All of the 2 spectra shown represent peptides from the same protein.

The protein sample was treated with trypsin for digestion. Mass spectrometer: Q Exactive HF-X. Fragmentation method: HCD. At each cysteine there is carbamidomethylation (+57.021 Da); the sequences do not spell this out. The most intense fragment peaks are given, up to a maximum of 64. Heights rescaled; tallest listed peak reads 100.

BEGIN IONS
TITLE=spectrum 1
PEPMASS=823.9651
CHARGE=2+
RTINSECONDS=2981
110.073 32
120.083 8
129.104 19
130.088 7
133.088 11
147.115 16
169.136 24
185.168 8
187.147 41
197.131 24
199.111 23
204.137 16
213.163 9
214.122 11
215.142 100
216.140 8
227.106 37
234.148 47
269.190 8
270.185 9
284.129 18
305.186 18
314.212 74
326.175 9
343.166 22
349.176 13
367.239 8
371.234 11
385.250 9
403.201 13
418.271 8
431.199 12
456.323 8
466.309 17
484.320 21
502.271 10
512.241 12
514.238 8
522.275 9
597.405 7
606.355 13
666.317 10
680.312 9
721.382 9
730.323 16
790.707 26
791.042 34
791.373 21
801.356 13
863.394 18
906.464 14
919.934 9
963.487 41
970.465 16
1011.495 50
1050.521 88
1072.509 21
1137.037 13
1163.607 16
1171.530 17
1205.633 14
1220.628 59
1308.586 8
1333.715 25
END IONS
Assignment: TLVLGISGGQDSTLTGK
Probability: 0.99
Could also be: none close
Ion assignments:
| m/z | ion |
|---|---|
| 147.115 | y1 |
| 204.137 | y2 |
| 305.186 | y3 |
| 418.271 | y4 |
| 606.355 | y6 |
| 721.382 | y7 |
| 906.464 | y9 |
| 963.487 | y10 |
| 1050.521 | y11 |
| 1163.607 | y12 |
| 1220.628 | y13 |
| 1333.715 | y14 |
| 215.142 | b2 |
| 314.212 | b3 |
| 484.320 | b5 |
| 597.405 | b6 |
| 129.104 | y1-H2O |
| 130.088 | y1-NH3 |
| 197.131 | b2-H2O |
| 466.309 | b5-H2O |
| 187.147 | a2 |
| 456.323 | a5 |
| 185.168 | internal LV-CO |
| 213.163 | internal LV |
| 270.185 | internal VLG |
| 371.234 | internal LGIS |
Another precursor seems to contribute: VPEGFTISATSAHCPIASMYDSK (3+, m/z 823.73): y2 234.148, b3 326.175, y3 349.176, y4 512.241, y6 730.323, y7 801.356, y9 1011.495, y10 1171.530, y11 1308.586

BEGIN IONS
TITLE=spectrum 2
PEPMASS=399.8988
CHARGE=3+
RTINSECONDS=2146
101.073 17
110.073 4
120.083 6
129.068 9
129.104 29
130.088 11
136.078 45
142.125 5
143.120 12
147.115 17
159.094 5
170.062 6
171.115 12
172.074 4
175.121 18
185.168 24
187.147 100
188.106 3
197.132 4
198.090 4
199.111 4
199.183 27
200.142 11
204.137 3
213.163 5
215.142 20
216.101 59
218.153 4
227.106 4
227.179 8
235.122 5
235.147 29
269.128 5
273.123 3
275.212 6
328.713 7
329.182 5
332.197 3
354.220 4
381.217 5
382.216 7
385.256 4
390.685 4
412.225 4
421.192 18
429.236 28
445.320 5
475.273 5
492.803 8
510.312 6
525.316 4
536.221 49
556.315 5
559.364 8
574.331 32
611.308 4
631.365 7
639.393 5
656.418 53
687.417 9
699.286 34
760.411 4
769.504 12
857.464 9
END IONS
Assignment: VLGAPEHLYAK
Probability: 0.99
Could also be: none close
Ion assignments:
| m/z | ion |
|---|---|
| 147.115 | y1 |
| 218.153 | y2 |
| 381.217 | y3 |
| 631.365 | y5 |
| 760.411 | y6 |
| 857.464 | y7 |
| 429.236 | y7²⁺ |
| 329.182 | y9³⁺ |
| 213.163 | b2 |
| 129.104 | y1-H2O |
| 130.088 | y1-NH3 |
| 200.142 | y2-H2O |
| 185.168 | a2 |
| 110.073 | Imm-H |
| 136.078 | Imm-Y |

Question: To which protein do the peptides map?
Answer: NH(3)-dependent NAD(+) synthetase (nadE, A0A7Z8D0T2, Carnobacterium divergens).

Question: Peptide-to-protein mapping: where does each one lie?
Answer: TLVLGISGGQDSTLTGK (43-59), VLGAPEHLYAK (199-209).

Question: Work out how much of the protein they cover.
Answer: Sequence coverage: 28/275 residues, 10%.